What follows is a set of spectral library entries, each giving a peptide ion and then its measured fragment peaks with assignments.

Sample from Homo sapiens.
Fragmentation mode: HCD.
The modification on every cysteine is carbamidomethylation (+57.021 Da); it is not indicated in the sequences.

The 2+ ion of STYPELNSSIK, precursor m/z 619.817
m/z 116.071: 4
m/z 119.050: 2
m/z 120.081: 4
m/z 129.103: 3 = y1-H2O
m/z 130.087: 2 = y1-NH3
m/z 136.076: 85 = imm. Y
m/z 143.082: 4
m/z 147.113: 4 = y1
m/z 161.093: 6 = a2
m/z 171.077: 7 = b2-H2O
m/z 189.088: 9 = b2
m/z 199.109: 5 = internal PE-CO
m/z 227.103: 7 = internal PE
m/z 233.129: 2 = internal YP-CO
m/z 237.124: 1
m/z 249.124: 2
m/z 260.198: 2 = y2
m/z 261.125: 2 = internal YP
m/z 262.140: 1
m/z 277.119: 1
m/z 289.118: 1 = internal NSS
m/z 306.145: 2
m/z 334.141: 19 = b3-H2O
m/z 340.188: 3 = internal PEL
m/z 347.230: 2 = y3
m/z 384.189: 2
m/z 390.168: 1 = internal YPE
m/z 434.262: 4 = y4
m/z 435.242: 2 = y8-H2O^2
m/z 435.738: 1 = y8-NH3^2
m/z 444.247: 56 = y8^2
m/z 454.233: 3 = internal PELN
m/z 517.270: 1 = y9-NH3^2
m/z 523.253: 1
m/z 525.779: 17 = y9^2
m/z 541.264: 2 = internal PELNS
m/z 548.307: 7 = y5
m/z 610.285: 3
m/z 628.288: 3
m/z 661.390: 15 = y6
m/z 673.358: 1
m/z 706.343: 1
m/z 713.389: 1
m/z 723.368: 4
m/z 741.381: 2
m/z 759.396: 1
m/z 772.425: 2 = y7-H2O
m/z 790.433: 16 = y7
m/z 792.433: 1
m/z 802.411: 1
m/z 851.468: 1
m/z 868.504: 1
m/z 869.482: 4 = y8-H2O
m/z 870.469: 3
m/z 887.486: 100 = y8
m/z 919.488: 1
m/z 1032.541: 1 = y9-H2O
m/z 1050.549: 12 = y9
ID confidence: 99%

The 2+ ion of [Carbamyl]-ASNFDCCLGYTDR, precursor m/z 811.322
m/z 101.071: 7
m/z 115.050: 35 = b1
m/z 120.081: 31 = imm. F
m/z 129.102: 15
m/z 130.086: 8
m/z 131.117: 8
m/z 133.042: 6 = imm. C(cam)
m/z 136.076: 12 = imm. Y
m/z 141.065: 3
m/z 147.113: 21
m/z 159.075: 6
m/z 173.128: 3
m/z 175.119: 34 = y1
m/z 183.148: 6
m/z 184.071: 9 = b2-H2O
m/z 185.054: 3
m/z 185.091: 10
m/z 187.070: 7
m/z 200.138: 3
m/z 201.123: 13
m/z 202.082: 40 = b2
m/z 212.102: 3
m/z 213.086: 6
m/z 217.080: 3 = internal TD
m/z 228.134: 16
m/z 229.116: 6
m/z 230.113: 3
m/z 231.096: 3
m/z 234.123: 11
m/z 242.150: 18
m/z 244.091: 7
m/z 244.165: 3
m/z 245.075: 3
m/z 255.107: 7
m/z 272.172: 26
m/z 273.118: 13 = y2-NH3
m/z 290.145: 17 = y2
m/z 298.112: 20 = b3-H2O
m/z 299.170: 11
m/z 316.122: 24 = b3
m/z 325.149: 3
m/z 327.131: 3
m/z 332.159: 3
m/z 343.232: 3
m/z 349.144: 3
m/z 374.169: 3 = y3-NH3
m/z 377.143: 3 = internal NFD
m/z 379.218: 7
m/z 391.193: 60 = y3
m/z 392.191: 8
m/z 414.197: 7
m/z 418.170: 7
m/z 420.187: 3
m/z 446.164: 7 = b4-NH3
m/z 447.148: 11
m/z 461.196: 7
m/z 463.192: 23 = b4
m/z 464.177: 18 = internal SNFD
m/z 485.233: 8
m/z 522.715: 6 = y8^2
m/z 535.211: 3
m/z 554.257: 28 = y4
m/z 560.272: 3
m/z 561.276: 6
m/z 578.212: 4 = b5
m/z 611.277: 100 = y5
m/z 617.302: 6
m/z 669.401: 3
m/z 688.320: 3
m/z 724.361: 35 = y6
m/z 762.399: 3
m/z 769.384: 5
m/z 777.342: 6
m/z 781.311: 3
m/z 787.391: 3
m/z 801.391: 8
m/z 802.383: 7
m/z 833.381: 12
m/z 884.389: 42 = y7
m/z 891.461: 7
m/z 962.519: 15
m/z 963.502: 8
m/z 964.482: 6
m/z 975.537: 3
m/z 1042.484: 8
m/z 1044.420: 55 = y8
m/z 1046.412: 7
m/z 1048.572: 13
m/z 1049.550: 8
m/z 1059.524: 6
m/z 1060.518: 9
m/z 1062.505: 3
m/z 1077.526: 3
m/z 1137.497: 3
m/z 1159.444: 75 = y9
m/z 1161.434: 14
m/z 1279.545: 3
m/z 1306.520: 24 = y10
m/z 1307.502: 13
m/z 1420.542: 3 = y11
ID confidence: 99%